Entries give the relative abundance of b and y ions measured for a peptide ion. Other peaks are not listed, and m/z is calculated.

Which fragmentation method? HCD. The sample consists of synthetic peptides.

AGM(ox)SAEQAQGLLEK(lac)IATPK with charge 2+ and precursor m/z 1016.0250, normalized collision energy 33
129.066	7	b2
147.113	100	y1
244.166	52	y2
276.101	16	b3
345.213	18	y3
363.133	8	b4
416.250	10	y4
529.334	12	y5
563.213	11	b6
691.272	9	b7
729.451	11	y6
971.577	15	y8
1141.683	36	y10
1269.741	26	y11
1340.778	34	y12
1468.837	16	y13
1597.880	15	y14

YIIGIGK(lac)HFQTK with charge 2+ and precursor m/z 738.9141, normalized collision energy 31
147.113	56	y1
248.160	13	y2
277.155	100	b2
376.219	12	y3
390.239	5	b3
430.735	1	y6++
447.260	28	b4
459.246	8	y7++
515.788	10	y8++
523.287	30	y4
544.298	29	y9++
551.308	13	b9++
600.840	57	y10++
657.382	12	y11++
660.346	33	y5
817.482	1	b7
860.462	6	y6
917.484	69	y7
954.541	6	b8
1030.568	14	y8
1087.589	77	y9
1200.674	46	y10
1229.668	4	b10
1330.715	2	b11

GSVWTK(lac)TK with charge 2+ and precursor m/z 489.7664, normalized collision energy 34
145.061	9	b2
147.113	28	y1
244.129	3	b3
248.160	22	y2
368.205	4	y5++
430.208	4	b4
448.277	42	y3
549.324	84	y4
735.404	100	y5
834.472	9	y6

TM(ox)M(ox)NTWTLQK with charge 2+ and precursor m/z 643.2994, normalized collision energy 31
147.113	93	y1
249.090	100	b2
275.171	61	y2
338.195	2	y5++
388.255	65	y3
396.126	14	b3
489.303	67	y4
510.169	22	b4
519.258	9	y8++
592.776	14	y9++
675.382	56	y5
776.430	22	y6
797.296	8	b6
890.473	52	y7
898.343	1	b7
1011.427	4	b8
1037.508	88	y8
1184.544	3	y9

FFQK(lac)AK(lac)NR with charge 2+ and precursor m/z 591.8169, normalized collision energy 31
175.119	100	y1
280.661	1	y4++
289.162	27	y2
295.144	26	b2
380.719	1	y5++
423.203	16	b3
444.749	9	y6++
489.278	33	y3
518.283	11	y7++
560.315	71	y4
623.319	15	b4
760.431	58	y5
888.490	77	y6
894.472	1	b6
1035.558	9	y7

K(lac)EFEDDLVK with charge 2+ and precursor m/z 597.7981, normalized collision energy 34
147.113	81	y1
246.181	23	y2
330.166	54	b2
359.265	17	y3
474.292	22	y4
477.234	25	b3
589.319	24	y5
718.362	30	y6
721.304	7	b5
836.331	12	b6
865.430	100	y7
994.473	36	y8